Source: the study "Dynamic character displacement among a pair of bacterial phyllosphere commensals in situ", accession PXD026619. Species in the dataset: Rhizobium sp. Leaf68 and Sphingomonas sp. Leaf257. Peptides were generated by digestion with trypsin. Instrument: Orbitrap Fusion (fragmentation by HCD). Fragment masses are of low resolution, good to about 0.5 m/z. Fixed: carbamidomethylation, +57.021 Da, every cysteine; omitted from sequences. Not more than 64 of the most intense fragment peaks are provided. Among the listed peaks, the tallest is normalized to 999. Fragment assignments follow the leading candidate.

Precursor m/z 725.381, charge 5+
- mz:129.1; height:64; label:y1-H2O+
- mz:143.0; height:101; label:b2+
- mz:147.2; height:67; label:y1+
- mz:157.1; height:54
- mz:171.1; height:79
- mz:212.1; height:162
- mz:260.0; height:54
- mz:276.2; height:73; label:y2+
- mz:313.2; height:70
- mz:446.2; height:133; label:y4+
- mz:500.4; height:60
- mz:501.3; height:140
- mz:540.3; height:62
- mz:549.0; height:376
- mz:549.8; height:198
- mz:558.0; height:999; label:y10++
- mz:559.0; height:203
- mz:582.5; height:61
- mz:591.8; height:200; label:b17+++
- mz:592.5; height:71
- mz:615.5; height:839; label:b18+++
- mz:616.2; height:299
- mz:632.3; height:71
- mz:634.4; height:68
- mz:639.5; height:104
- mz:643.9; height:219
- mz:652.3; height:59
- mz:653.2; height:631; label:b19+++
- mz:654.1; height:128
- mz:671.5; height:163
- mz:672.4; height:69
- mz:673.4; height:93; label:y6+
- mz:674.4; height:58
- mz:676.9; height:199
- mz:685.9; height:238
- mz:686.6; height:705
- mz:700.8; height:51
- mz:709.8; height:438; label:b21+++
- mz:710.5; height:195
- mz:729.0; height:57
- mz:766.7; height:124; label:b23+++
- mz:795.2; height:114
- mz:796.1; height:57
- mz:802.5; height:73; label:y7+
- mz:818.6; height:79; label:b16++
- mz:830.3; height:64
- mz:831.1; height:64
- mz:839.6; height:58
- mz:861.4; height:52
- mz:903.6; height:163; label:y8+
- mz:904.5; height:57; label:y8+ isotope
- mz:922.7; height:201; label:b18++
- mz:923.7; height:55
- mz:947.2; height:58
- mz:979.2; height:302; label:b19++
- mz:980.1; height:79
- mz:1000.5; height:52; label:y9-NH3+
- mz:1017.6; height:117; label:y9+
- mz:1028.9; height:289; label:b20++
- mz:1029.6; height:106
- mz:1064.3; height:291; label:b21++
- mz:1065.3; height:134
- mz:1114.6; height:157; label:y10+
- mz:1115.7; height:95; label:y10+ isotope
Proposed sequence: AAM[Oxidation]KGPDGKVETAEFSHAIVAIGIVPNTENIGLEK 95%
Theoretical neutral mass: 3621.8712 Da; Matched intensity: 52%; Backbone bonds with an ion: 16 of 34; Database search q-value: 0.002; Order not fixed by the main ion series: M3-S16, I22-G23, I24-V25, N30-I31, G32-L33